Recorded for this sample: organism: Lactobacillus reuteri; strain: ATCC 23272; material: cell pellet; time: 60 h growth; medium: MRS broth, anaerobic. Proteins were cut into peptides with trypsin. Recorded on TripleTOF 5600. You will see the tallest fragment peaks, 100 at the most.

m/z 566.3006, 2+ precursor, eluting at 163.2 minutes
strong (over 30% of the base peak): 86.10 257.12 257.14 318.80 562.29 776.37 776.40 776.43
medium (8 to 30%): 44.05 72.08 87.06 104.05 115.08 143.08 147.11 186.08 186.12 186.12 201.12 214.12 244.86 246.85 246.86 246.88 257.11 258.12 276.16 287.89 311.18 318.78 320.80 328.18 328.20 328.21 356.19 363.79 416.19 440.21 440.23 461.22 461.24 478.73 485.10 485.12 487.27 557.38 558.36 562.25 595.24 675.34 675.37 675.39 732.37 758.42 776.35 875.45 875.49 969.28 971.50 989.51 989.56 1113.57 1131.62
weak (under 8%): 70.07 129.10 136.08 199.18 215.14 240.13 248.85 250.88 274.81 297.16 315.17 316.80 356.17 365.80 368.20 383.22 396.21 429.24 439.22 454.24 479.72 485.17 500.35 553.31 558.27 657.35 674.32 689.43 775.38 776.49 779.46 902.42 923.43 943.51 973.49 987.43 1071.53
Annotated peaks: 147.11 -> y1 +K, 276.16 -> y2 +E, 461.24 -> y4 +GQ, 562.29 -> y5 +T, 675.37 -> y6 +L, 776.40 -> y7 +T, 875.49 -> y8 +V, 989.51 -> y9 +N, 143.08 -> b2 +AA, 257.12 -> b3 +N, 356.19 -> b4 +V, 129.10 -> y1-H2O, 657.35 -> y6-H2O, 758.42 -> y7-H2O, 429.24 -> y8-H2O++, 971.50 -> y9-H2O, 439.22 -> b5-H2O, 440.21 -> b5-NH3, 553.31 -> b6-NH3, 115.08 -> a2, 328.20 -> a4, 297.16 -> int. NVT-H2O, 315.17 -> int. NVT, 416.19 -> int. TGQE, 72.08 -> V immonium, 86.10 -> L/I immonium
Suggested sequence: AANVTLTGQEK
ID confidence: 99%
Formula: C47H82N14O18
Calculated mass: 1130.5932 Da
Precursor mass error: -5.7 ppm
Bond coverage: 8 of 10
Source protein: Microcompartments protein (Lreu_1741, A5VMA6)
Protein positions: 26-36
Species: Limosilactobacillus reuteri
Observed mass: 1130.587 Da